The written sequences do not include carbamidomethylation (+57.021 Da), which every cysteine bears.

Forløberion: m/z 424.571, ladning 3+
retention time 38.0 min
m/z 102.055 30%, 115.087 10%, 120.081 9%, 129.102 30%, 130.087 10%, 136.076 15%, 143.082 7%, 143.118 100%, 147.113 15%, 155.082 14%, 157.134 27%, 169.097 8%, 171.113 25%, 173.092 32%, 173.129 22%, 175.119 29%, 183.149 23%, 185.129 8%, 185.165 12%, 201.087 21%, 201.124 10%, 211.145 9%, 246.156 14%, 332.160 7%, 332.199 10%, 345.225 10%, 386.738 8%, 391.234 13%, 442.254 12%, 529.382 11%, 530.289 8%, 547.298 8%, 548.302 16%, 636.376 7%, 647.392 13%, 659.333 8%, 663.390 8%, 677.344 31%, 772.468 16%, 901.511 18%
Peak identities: 175.119 is y1 +R; 529.382 is y4 +KLL; 772.468 is y7 +GAD; 386.738 is y7++; 901.511 is y8 +E; 201.087 is b2 +AE; 442.254 is y8-H2O++; 173.092 is a2; 102.055 is imm E
Top candidate: AEAVEGADKLLR
Estimated confidence: very likely, 90%
Formula: C54H94N16O19; Theoretical neutral mass: 1270.6881 Da; Explained intensity: 26%; Bonds covered: 5 of 11; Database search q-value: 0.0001; Measured neutral mass: 1270.691 Da

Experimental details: Peptides were produced with trypsin as the protease. Spectra from Q Exactive, fragmentation method HCD.